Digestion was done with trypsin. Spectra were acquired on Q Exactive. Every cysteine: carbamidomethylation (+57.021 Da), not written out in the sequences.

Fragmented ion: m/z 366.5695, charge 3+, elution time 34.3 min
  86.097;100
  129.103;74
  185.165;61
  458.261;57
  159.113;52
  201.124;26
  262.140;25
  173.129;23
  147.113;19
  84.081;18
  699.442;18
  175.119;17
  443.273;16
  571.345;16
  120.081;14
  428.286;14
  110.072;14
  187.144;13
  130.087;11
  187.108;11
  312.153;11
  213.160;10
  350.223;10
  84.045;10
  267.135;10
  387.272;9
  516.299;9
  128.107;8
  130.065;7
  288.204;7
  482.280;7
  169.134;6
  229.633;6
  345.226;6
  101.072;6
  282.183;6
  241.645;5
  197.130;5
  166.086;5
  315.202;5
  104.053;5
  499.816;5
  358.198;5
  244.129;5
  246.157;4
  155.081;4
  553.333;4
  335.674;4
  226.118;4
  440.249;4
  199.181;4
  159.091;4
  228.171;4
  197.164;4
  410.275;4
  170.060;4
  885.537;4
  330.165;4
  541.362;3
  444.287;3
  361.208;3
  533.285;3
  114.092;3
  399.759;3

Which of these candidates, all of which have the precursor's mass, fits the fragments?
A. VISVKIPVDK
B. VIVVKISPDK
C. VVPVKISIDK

Answer: A
Per candidate, the matched b and y ions number 13 for A, 6 for B and 3 for C.

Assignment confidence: 99%
Peak annotations:
y1 +K: 147.113
y2 +D: 262.140
y3 +V: 361.208
y4 +P: 458.261
y4 2+: 229.633
y5 +I: 571.345
y6 +K: 699.442
y6 2+: 350.223
y7 2+ +V: 399.759
y8 +S: 885.537
y8 2+: 443.273
y9 2+ +I: 499.816
b2 +VI: 213.160
y1-H2O: 129.103
y1-NH3: 130.087
y2-H2O: 244.129
y4-H2O: 440.249
y5-H2O: 553.333
b3-H2O: 282.183
b8-NH3 2+: 410.275
a2: 185.165
SV-CO internal: 159.113
PV-CO internal: 169.134
IS-CO internal: 173.129
SV internal: 187.108
PV internal: 197.130
IS internal: 201.124
VK internal: 228.171
PVD internal: 312.153
SVK internal: 315.202
ISVK internal: 428.286
imm K-NH3: 84.081
imm L/I: 86.097